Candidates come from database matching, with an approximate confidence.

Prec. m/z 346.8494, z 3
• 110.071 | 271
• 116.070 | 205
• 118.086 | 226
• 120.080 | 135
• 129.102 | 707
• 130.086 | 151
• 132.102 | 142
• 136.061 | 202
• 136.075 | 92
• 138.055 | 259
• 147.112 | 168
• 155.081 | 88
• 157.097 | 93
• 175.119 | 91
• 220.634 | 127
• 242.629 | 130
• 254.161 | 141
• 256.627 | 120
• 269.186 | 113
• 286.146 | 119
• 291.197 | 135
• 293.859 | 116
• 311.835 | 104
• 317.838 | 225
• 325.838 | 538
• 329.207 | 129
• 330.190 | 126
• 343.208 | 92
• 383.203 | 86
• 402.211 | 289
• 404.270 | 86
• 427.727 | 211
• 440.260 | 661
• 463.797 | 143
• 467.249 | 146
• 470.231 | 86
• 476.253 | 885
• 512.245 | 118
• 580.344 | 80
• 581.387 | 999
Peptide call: SPREEPRAP
Assignment confidence: firm, 99%
Formula: C43H71N15O15
Precursor mass error: +0.9 ppm
Bond coverage: 6 of 8
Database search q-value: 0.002
Observed mass: 1037.526 Da
Annotation:
y1	116.07
a2	157.10
y4(2+)	220.63
y8(3+)	317.84
y3	343.21
internal-PRE	383.20
y7(2+)	427.73
y4	440.26
y8-H2O(2+)	467.25
b4	470.23
y8(2+)	476.25
internal-PREE	512.25

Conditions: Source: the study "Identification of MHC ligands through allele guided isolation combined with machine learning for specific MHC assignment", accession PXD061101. Sample origin: Homo sapiens. Recorded for this sample: strain: LP-1; material: cell line MHC class I immunopeptides; extract: 20% acetonitrile C18 elution. Digestion protocol: none (no protease). Fragment spectra were generated by HCD and measured on Q Exactive.